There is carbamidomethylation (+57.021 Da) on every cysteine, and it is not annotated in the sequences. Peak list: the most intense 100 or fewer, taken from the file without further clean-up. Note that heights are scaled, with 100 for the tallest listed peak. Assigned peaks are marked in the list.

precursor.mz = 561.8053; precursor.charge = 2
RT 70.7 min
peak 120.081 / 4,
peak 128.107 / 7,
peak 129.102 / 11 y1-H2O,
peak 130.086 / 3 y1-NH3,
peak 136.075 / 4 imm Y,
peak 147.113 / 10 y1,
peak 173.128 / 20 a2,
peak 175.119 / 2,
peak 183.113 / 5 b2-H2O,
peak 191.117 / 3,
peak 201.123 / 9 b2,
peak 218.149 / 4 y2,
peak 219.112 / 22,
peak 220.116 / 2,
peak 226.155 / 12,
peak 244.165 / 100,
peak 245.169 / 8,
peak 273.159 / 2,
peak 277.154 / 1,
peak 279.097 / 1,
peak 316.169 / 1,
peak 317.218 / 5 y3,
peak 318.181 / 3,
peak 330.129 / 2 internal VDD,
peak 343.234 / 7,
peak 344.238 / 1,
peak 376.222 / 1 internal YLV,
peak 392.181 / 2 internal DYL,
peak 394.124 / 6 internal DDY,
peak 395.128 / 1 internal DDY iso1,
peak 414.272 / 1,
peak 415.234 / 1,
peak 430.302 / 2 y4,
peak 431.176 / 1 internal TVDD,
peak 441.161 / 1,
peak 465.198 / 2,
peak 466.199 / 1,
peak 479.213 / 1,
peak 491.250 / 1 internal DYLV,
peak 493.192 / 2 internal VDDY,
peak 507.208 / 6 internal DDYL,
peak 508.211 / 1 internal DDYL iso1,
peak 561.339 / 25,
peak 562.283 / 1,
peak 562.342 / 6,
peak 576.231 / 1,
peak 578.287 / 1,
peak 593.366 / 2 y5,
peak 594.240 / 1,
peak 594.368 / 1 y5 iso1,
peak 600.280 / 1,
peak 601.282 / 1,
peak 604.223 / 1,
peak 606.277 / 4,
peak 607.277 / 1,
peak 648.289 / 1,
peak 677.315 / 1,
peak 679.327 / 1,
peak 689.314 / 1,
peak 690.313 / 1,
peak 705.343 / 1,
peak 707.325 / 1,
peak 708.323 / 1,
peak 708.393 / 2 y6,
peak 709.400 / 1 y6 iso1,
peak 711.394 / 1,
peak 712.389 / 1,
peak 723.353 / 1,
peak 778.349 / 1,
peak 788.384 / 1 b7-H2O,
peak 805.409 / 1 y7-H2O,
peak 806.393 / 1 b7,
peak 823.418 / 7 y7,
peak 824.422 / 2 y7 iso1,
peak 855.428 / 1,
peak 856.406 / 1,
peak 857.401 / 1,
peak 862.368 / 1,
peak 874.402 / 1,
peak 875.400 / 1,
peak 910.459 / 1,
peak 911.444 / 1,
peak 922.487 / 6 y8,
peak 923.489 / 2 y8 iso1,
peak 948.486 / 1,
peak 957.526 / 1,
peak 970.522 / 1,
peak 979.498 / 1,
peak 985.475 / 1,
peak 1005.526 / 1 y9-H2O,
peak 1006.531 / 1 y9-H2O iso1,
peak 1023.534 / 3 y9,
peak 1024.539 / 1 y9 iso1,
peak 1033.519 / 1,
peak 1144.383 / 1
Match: VTVDDYLVAK
ID confidence: 99%
Next best: none
Elemental formula: C51H83N11O17
Monoisotopic mass: 1121.5968 Da
Precursor error: -0.7 ppm
Matched intensity: 35%
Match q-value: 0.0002
Residues the ladder does not order: none

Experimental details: Species in the dataset: Homo sapiens and Mus musculus. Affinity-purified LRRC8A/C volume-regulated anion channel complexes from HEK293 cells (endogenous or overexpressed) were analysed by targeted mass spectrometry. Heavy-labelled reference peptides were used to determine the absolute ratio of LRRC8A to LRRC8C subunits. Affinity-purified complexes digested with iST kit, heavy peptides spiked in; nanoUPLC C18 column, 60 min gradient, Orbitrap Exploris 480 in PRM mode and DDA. Peptides were produced with trypsin as the protease. Data were collected on Orbitrap Exploris 480.